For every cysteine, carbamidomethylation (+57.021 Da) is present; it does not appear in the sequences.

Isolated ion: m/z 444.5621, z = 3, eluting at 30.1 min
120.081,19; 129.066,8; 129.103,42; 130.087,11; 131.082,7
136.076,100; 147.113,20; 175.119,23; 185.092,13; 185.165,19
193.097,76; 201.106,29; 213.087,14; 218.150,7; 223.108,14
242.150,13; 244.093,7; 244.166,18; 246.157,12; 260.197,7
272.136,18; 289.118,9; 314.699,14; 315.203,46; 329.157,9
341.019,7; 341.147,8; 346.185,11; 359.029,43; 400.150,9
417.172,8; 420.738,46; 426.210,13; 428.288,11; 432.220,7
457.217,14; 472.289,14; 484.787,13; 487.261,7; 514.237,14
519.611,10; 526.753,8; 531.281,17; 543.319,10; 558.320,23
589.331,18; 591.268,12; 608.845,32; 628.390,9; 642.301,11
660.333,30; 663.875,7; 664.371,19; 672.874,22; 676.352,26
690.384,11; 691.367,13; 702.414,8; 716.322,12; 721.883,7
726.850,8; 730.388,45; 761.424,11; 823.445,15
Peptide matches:
  RDGQGQFDLPAK 0.99
Modified residues: none
Mass error: +1.1 ppm
Precursor neutral mass: 1330.664 Da
Residues the ladder does not order: R1-D2
Fragment annotation: 315.203 -> y(3)+, 129.103 -> y(1)-H2O+, 147.113 -> y(1)+, 120.081 -> immonium F, 272.136 -> b(2)+, 457.217 -> b(4)+, 514.237 -> b(5)+, 428.288 -> y(4)+, 690.384 -> y(6)+, 642.301 -> b(6)+, 130.087 -> y(1)-NH3+, 543.319 -> y(5)+, 329.157 -> b(3)+, 218.150 -> y(2)+

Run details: Sample species: Moorella thermoacetica ATCC 39073. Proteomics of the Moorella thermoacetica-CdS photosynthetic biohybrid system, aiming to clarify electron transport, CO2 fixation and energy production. Digestion: trypsin. MS/MS on Orbitrap Fusion Lumos, fragmentation by HCD.